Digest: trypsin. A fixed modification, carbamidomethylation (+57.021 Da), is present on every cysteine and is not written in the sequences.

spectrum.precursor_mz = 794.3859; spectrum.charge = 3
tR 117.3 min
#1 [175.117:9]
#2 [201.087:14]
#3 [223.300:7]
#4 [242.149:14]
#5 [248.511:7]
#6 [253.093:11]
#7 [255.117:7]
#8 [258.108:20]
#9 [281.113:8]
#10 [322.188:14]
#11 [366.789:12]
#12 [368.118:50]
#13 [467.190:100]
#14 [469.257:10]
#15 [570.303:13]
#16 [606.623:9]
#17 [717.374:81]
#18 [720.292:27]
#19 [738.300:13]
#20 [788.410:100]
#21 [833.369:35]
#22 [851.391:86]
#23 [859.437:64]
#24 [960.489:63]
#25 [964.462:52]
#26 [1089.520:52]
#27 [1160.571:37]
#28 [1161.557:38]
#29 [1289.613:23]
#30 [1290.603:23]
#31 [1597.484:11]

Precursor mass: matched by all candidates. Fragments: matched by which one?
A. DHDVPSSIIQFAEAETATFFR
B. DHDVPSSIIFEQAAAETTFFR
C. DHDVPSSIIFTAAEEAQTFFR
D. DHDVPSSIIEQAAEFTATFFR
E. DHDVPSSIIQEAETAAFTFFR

Answer: E

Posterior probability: 0.99
Peaks accounted for: 175.117 y1, 201.087 int(EA), 242.149 int(IQ), 253.093 b2, 258.108 int(QE), 322.188 y2, 368.118 b3, 467.190 b4, 469.257 y3, 570.303 y4, 717.374 y5, 720.292 b7-H2O, 738.300 b7, 788.410 y6, 833.369 b8-H2O, 851.391 b8, 859.437 y7, 960.489 y8, 964.462 b9, 1089.520 y9, 1160.571 y10, 1289.613 y11